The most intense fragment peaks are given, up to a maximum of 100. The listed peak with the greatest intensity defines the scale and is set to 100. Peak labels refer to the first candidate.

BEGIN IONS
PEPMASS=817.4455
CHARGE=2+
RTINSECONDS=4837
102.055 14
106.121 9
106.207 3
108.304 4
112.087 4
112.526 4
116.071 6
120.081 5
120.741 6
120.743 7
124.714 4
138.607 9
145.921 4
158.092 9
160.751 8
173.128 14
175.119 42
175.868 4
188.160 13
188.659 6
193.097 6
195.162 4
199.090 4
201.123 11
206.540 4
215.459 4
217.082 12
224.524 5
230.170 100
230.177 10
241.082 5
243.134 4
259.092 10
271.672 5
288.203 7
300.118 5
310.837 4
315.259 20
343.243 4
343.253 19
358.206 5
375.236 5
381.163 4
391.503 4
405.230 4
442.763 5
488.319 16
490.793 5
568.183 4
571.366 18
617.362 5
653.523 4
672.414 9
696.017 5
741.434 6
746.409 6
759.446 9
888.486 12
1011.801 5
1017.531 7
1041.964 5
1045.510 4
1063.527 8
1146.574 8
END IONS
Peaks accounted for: 230.170 [intact tag], 175.119 [y1], 315.259 [a1], 343.253 [b1], 571.366 [b3], 488.319 [y4], 102.055 [immonium E], 888.486 [b6], 158.092 [y1-NH3], 759.446 [b5], 672.414 [b4], 1063.527 [y9], 1146.574 [b8], 1017.531 [b7], 288.203 [y2], 746.409 [y6], 741.434 [b5-H2O], 617.362 [y5], 375.236 [y3], 358.206 [y3-NH3], 1045.510 [y9-H2O], 112.087 [immonium R-NH3]
Proposed peptide: (tmt)-LLDTSEEELSLR (prob. 0.99)
Mods: a TMT 6/10/11-plex tag on the N-terminus
Chemical formula: C67[13C]4H121N16[15N]O26
Monoisotopic mass: 1632.8773 Da
Matched intensity: 57%
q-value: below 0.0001

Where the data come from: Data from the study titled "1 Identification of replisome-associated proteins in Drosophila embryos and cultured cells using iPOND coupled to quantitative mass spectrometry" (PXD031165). In terms of species, the sample is from Drosophila melanogaster. Recorded for this sample: material: whole embryos; time: 3-5 h after egg laying (post-MZT); extract: iPOND streptavidin pull-down of EdU-labelled nascent chromatin; multiplexed conditions: EdU pulse and thymidine chase replicates. Protein digestion was performed with trypsin. The peptide ions were fragmented by HCD.